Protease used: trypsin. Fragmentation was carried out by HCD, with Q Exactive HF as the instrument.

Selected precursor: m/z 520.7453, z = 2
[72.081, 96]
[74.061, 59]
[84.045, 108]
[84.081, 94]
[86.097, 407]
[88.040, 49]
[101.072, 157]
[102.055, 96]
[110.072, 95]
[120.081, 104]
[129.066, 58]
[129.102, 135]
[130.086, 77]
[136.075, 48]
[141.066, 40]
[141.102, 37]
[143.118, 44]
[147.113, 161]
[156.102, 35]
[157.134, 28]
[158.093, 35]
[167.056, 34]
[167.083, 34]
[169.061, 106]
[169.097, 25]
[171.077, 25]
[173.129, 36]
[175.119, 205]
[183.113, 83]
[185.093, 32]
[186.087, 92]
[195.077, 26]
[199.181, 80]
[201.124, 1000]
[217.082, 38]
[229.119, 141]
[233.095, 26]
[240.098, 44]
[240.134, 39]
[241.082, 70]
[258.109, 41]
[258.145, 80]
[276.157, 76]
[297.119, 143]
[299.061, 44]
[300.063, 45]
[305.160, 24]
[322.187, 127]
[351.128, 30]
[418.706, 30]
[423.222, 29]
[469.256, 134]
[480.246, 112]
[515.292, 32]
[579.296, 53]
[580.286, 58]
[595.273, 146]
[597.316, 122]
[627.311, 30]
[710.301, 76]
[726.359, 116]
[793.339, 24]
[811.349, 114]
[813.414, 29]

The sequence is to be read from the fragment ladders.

In neutral form, the 2+ precursor at m/z 520.7453 has a mass of 1039.476 Da.

y series read C-terminus first; origin at water plus a proton (19.018):
y1 175.119: +156.101 = R
y2 322.187: +147.068 = F
y3 469.256: +147.069 = F
y4 597.316: +128.060 = Q
y5 726.359: +129.043 = E
Gap between the last y ion and the whole peptide (MH+): 314.12 = possibly Q + W (order not shown)

That gives [314.12 Da]EQFFR; these steps do not settle the rest.

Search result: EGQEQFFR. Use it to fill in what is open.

314.12 Da is EGQ, whose residues add up to 314.123.
Whole peptide: calculated 1039.472 Da, measured 1039.476.

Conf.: very strong
Peaks accounted for: 175.119 y1, 322.187 y2, 469.256 y3, 597.316 y4, 726.359 y5, 158.093 y1-NH3, 305.160 y2-NH3, 580.286 y4-NH3, 418.706 y6-H2O²⁺, 169.061 b2-H2O, 297.119 b3-H2O, 102.055 a1, 84.045 imm(E-H2O), 101.072 imm(Q), 120.081 imm(F)